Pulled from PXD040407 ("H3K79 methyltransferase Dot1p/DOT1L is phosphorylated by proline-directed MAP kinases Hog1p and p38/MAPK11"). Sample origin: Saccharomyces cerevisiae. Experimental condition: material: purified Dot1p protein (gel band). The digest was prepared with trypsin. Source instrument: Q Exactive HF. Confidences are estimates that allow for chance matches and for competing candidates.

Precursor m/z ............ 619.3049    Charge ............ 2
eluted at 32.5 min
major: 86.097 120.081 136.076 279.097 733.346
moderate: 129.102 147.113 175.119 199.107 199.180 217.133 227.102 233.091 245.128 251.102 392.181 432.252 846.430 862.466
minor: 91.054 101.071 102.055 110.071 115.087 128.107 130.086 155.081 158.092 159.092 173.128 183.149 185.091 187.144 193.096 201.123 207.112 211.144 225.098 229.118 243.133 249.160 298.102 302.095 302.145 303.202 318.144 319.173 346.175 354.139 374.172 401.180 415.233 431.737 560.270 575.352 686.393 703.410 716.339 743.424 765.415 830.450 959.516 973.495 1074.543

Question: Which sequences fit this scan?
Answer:
1. YDLIDGELGSR, probability 99%

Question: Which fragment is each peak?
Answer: 175.119 (y1), 319.173 (y3), 432.252 (y4), 733.346 (y7), 846.430 (y8), 959.516 (y9), 1074.543 (y10), 279.097 (b2), 392.181 (b3), 158.092 (y1-NH3), 302.145 (y3-NH3), 415.233 (y4-NH3), 374.172 (b3-H2O), 251.102 (a2), 201.123 (internal DL-CO), 229.118 (internal DL), 243.133 (internal EL), 302.095 (internal DGE), 86.097 (imm. L/I), 102.055 (imm. E), 136.076 (imm. Y)

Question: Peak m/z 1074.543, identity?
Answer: m/z 1074.543 = y10; the last 10 residues (DLIDGELGSR), charge 1+.